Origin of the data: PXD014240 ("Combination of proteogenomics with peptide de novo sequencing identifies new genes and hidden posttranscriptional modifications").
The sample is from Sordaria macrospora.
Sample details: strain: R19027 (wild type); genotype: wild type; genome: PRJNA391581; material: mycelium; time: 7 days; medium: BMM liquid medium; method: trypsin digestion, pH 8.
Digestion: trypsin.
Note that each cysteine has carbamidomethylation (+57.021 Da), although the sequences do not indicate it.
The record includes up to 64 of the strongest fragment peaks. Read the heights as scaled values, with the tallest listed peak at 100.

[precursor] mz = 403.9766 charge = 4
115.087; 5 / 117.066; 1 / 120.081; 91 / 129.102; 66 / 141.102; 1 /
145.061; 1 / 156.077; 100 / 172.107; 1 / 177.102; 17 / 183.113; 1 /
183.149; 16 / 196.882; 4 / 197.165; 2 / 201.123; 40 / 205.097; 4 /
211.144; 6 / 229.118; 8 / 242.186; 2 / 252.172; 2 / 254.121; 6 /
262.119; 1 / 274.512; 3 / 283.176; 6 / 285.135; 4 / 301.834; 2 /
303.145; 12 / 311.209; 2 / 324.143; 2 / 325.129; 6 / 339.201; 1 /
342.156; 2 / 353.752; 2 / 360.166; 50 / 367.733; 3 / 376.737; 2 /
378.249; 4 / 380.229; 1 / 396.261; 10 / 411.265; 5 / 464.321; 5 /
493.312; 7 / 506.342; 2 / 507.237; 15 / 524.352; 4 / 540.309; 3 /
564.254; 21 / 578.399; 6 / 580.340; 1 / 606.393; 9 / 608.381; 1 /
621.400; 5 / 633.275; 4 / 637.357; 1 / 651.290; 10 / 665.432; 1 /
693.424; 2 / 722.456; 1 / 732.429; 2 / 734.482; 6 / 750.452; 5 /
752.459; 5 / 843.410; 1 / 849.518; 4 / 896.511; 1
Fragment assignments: 156.077 y1 +H, 303.145 y2 +F, 360.166 y3 +G, 507.237 y4 +F, 254.121 y4++, 564.254 y5 +G, 651.290 y6 +S, 229.118 b2 +DL, 752.459 b7, 376.737 b7++, 849.518 b8 +P, 285.135 y2-H2O, 342.156 y3-H2O, 633.275 y6-H2O, 843.410 y8-H2O, 339.201 b3-H2O, 367.733 b7-H2O++, 201.123 a2, 117.066 internal-SG-CO, 145.061 internal-SG, 177.102 internal-GF-CO, 183.149 internal-LP-CO, 205.097 internal-GF, 211.144 internal-LP, 242.186 internal-LK, 262.119 internal-GFG, 283.176 internal-KPG, 396.261 internal-LKPG, 493.312 internal-PGKLP, 606.393 internal-PGKLPL, 120.081 F immonium
First choice: DLKPGKLPLSGFGFH
Certainty: near certain
Runners-up: none
Calculated monoisotopic mass: 1611.8773 Da; Precursor error: -0.0 ppm; Matched intensity: 75%; Protein match: NADH-cytochrome b5 reductase (SMACR_03076, A0A8S8ZR34); Protein positions: 67-81; Organism: Sordaria macrospora; Precursor neutral mass: 1611.877 Da; Termini: one end was not made by the enzyme; Residues whose order the peaks leave open: D1-L2, K3-L7